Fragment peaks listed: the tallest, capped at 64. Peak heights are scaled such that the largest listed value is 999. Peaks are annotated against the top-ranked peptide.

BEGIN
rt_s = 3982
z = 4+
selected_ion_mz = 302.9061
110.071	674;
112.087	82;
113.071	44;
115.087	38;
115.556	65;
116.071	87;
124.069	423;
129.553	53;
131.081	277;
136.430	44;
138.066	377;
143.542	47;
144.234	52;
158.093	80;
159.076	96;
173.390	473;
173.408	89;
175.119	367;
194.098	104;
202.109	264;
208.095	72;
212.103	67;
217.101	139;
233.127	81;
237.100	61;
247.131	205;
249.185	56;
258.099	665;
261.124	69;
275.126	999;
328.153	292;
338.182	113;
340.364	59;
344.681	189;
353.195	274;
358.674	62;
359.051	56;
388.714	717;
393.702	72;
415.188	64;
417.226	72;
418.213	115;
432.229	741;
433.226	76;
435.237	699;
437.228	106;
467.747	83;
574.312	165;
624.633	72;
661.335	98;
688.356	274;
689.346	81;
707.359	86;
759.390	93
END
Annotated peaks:
110.071,imm(H)
112.087,imm(R-NH3)
131.081,internal AS-CO
138.066,b2 2+
158.093,y1-NH3
159.076,internal AS
175.119,y1
208.095,b4-H2O 2+
217.101,b4 2+
233.127,internal PY-CO
247.131,a2
261.124,internal PY
275.126,b2
328.153,b3-H2O
338.182,y2
344.681,y5-NH3 2+
353.195,y5 2+
388.714,y6 2+
415.188,b4-H2O
417.226,y3-H2O
418.213,y3-NH3
432.229,y7 2+
435.237,y3
467.747,y8 2+
574.312,y4-NH3
688.356,y5-NH3
759.390,y6-NH3
Candidate: HHASANRPYR - 99%
Formula: C51H77N21O14
Calculated monoisotopic mass: 1207.5959 Da
Precursor mass error: -0.5 ppm
Intensity explained: 69%
Bond coverage: 7 of 9
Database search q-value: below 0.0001

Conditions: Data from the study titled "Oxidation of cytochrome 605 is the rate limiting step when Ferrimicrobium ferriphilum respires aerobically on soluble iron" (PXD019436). This sample is of Ferrimicrobium acidiphilum DSM 19497 origin. Proteolysis: trypsin. The instrument in this experiment was Orbitrap Fusion; ions were fragmented by HCD.